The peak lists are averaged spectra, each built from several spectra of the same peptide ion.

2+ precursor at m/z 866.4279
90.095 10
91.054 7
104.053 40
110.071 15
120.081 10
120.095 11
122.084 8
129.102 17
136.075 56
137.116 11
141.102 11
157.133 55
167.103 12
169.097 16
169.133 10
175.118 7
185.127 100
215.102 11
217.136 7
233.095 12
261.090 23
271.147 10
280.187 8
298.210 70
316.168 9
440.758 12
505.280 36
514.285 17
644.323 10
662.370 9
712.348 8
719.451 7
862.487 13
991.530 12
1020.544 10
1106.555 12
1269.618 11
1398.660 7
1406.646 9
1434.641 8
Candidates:
1. ALMEYDESLR(+10)SELR(+10) [very strong]
PTMs: a heavy SILAC label on R10 and a heavy SILAC label on R14
Cleavages seen: 7 of 13
Source protein: Small ribosomal subunit protein uS9 (rpsI, P0A7X3)
Position in protein: 86-99
Organism: Escherichia coli
Fragment ions: 104.053 = M immonium, 136.075 = Y immonium, 157.133 = a2, 185.127 = b2, 233.095 = internal ME-CO, 261.090 = internal ME, 298.210 = y2, 316.168 = b3, 440.758 = y7++, 505.280 = y8++, 514.285 = y4, 644.323 = y10++, 1398.660 = y11-H2O, 1406.646 = a12, 1434.641 = b12

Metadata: Biological source: Escherichia coli. Fragmentation mode: HCD.